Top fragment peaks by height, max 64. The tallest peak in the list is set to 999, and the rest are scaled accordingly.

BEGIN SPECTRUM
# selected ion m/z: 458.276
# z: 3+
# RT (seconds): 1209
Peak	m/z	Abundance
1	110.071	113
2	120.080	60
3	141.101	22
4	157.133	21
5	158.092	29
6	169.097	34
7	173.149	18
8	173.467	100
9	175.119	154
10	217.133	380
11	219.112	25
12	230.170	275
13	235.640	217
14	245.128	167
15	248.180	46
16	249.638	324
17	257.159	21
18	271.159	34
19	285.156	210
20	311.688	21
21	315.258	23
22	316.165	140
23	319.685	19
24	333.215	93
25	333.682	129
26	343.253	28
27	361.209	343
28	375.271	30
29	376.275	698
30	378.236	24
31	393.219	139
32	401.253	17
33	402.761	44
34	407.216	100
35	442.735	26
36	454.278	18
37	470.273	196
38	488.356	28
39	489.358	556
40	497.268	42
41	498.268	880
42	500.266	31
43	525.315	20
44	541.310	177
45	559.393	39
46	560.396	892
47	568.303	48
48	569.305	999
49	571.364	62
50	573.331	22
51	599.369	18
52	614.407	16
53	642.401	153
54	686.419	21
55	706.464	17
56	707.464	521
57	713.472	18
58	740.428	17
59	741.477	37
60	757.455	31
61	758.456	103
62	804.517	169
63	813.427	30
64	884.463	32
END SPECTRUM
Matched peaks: 569.305 [b3], 560.396 [y3], 498.268 [b2], 376.275 [y1], 489.358 [y2], 707.464 [y4], 217.133 [internal-PF-28], 361.209 [b1], 249.638 [b2^2+], 230.170 [cleaved tag], 285.156 [b3^2+], 470.273 [a2], 541.310 [a3], 804.517 [y5], 245.128 [internal-PF], 316.165 [internal-APF], 333.682 [b4^2+], 110.071 [imm H], 407.216 [b5^2+], 333.215 [a1], 120.080 [imm F], 402.761 [y5^2+], 169.097 [internal-AP], 884.463 [b6], 813.427 [b5], 442.735 [b6^2+], 219.112 [internal-FA], 141.101 [internal-AP-28]
Possible identities: {"[+229.1629]-MHAPFAIK[+229.1629]": 0.99}
Theoretical neutral mass: 1371.8103 Da
Matched intensity: 82%
Bonds covered: 7 of 7
Source protein: C2H2-type domain-containing protein (CTHT_0050780, G0SD46)
Location: 655-662
Taxon: Chaetomium thermophilum
Precursor neutral mass: 1371.806 Da
Order not shown by the fragments: none

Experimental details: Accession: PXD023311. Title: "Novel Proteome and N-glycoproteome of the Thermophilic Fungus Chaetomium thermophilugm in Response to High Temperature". Derived from Thermochaetoides thermophila. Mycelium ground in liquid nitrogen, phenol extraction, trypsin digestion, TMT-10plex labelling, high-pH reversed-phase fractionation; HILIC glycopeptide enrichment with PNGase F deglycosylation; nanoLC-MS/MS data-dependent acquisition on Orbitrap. Enzymatic digestion was performed using trypsin. Instrument used: Q Exactive Plus. Fragmentation used: HCD.